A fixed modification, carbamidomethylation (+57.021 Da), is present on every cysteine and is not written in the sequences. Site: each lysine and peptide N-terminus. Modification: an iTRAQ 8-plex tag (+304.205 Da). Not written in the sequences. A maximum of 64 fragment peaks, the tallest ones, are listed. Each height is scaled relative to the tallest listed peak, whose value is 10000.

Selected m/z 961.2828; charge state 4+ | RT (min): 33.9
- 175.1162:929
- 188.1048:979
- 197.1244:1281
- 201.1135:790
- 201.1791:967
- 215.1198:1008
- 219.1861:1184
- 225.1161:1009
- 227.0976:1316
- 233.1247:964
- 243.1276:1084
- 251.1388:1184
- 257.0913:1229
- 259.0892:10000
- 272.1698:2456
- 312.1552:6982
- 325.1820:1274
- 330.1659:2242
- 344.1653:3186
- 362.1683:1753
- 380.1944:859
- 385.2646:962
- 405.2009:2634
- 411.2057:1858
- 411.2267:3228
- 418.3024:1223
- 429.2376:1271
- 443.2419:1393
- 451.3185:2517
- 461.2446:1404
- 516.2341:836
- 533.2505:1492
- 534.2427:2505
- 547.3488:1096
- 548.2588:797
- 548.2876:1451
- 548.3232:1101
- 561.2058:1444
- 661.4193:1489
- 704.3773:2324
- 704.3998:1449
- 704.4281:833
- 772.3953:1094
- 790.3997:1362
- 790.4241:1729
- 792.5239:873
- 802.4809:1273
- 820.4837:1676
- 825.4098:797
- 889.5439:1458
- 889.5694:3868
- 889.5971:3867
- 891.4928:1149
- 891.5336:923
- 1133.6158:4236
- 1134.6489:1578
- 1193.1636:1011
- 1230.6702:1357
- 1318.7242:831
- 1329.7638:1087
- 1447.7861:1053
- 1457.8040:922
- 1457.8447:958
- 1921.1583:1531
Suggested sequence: IEVSSPSEPVQPESSPEVVSEVQVEPEVLK (confidence 90%)
Molecular formula: C155[13C]14H277N39[15N]2O59; Intensity explained: 11%; Backbone bonds with an ion: 7 of 29; Source protein: Protein MAINTENANCE OF PSII UNDER HIGH LIGHT 1 (Ahy_A08g040587, A0A445C0B7); Species: Arachis hypogaea; Measured neutral mass: 3841.102 Da
Fragment annotation: 792.5239 = y4+, 1193.1636 = y19++, 418.3024 = b1+ +I, 547.3488 = b2+ +E, 820.4837 = b5+ +VSS, 1133.6158 = b8+ +PSE, 1230.6702 = b9+ +P, 1457.8040 = b11+ +VQ

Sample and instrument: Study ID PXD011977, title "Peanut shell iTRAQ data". The sample derives from Arachis hypogaea. Experimental condition: run type: fraction series; material: shell; extract: high-pH reversed-phase peptide fraction; itraq channels: mixed treatment conditions. Proteolysis: trypsin. Source instrument: TripleTOF 5600.